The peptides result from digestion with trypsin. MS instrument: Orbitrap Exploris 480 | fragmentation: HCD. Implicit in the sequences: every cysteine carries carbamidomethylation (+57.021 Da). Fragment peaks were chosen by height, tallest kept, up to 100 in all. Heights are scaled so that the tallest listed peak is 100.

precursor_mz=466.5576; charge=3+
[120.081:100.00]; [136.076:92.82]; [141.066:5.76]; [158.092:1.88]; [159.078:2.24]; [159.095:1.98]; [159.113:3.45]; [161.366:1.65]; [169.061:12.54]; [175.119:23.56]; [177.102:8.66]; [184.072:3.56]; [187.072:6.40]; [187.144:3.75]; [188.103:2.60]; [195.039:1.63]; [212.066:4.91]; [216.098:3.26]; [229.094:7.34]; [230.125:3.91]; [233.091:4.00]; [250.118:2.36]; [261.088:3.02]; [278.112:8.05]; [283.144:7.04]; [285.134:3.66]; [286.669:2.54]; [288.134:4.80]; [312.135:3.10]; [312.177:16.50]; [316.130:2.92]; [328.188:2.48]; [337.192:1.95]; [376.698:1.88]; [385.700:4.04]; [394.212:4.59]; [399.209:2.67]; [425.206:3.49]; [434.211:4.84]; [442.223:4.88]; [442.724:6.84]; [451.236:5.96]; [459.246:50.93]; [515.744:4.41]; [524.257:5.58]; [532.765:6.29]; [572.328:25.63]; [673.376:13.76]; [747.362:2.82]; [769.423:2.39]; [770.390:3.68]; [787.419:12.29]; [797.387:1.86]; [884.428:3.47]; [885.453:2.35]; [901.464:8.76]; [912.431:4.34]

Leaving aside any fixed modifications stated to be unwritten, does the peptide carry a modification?
No reportable modification.

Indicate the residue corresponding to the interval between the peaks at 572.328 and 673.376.
The gap is 101.048, which matches threonine (T), residue mass 101.048.

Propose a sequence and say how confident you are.
EGFYNNTIFHR - very strong

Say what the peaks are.
y1 at 175.119, y2 at 312.177, y3 at 459.246, y3++ at 230.125, y4 at 572.328, y4++ at 286.669, y5 at 673.376, y5++ at 337.192, y6 at 787.419, y6++ at 394.212, y7 at 901.464, y7++ at 451.236, y8++ at 532.765, b2 at 187.072, y1-NH3 at 158.092, y3-NH3 at 442.223, y5-H2O++ at 328.188, y6-NH3 at 770.390, y6-NH3++ at 385.700, y7-NH3 at 884.428, y7-NH3++ at 442.724, y8-NH3++ at 524.257, b2-H2O at 169.061, b3-H2O at 316.130, a2 at 159.078, internal NT-CO at 188.103, internal NT at 216.098, internal NN at 229.094, internal YN-CO at 250.118, internal YN at 278.112, internal FH at 285.134, imm. F at 120.081, imm. Y at 136.076

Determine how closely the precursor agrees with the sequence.
Theoretical m/z = 466.5581, thus error = -1.0 ppm.